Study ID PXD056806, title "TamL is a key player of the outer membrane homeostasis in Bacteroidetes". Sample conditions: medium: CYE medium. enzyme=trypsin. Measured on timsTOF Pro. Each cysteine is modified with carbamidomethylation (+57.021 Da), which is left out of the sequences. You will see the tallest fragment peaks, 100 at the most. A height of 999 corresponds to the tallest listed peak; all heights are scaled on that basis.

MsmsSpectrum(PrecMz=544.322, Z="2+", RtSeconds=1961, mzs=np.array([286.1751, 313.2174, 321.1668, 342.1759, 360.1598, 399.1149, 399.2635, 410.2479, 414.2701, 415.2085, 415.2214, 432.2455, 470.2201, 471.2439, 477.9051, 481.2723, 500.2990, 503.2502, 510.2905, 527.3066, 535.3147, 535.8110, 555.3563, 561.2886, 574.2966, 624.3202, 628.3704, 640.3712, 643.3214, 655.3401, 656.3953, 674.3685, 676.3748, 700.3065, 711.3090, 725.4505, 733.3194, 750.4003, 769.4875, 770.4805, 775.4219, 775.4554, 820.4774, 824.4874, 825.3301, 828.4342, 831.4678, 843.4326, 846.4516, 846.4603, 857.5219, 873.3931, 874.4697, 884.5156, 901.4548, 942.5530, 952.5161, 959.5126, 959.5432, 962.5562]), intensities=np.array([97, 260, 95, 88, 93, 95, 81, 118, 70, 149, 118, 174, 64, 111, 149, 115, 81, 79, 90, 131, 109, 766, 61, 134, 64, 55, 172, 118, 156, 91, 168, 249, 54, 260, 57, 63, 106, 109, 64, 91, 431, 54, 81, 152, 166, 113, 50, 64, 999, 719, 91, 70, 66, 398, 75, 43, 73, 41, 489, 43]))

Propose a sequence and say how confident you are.
#1 KIATLEIDGK, 99%

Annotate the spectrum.
432.2455 y4, 561.2886 y5, 674.3685 y6, 775.4219 y7, 846.4603 y8, 959.5432 y9, 313.2174 b3, 414.2701 b4, 656.3953 b6, 769.4875 b7, 884.5156 b8, 415.2214 y4-NH3, 828.4342 y8-H2O, 535.3147 prec-H2O 2+, 535.8110 prec-NH3 2+, 286.1751 int IAT, 399.2635 int IATL, 471.2439 int LEID

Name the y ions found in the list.
y4, y5, y6, y7, y8 and y9.

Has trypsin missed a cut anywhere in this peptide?
The sequence shows 1: after K1.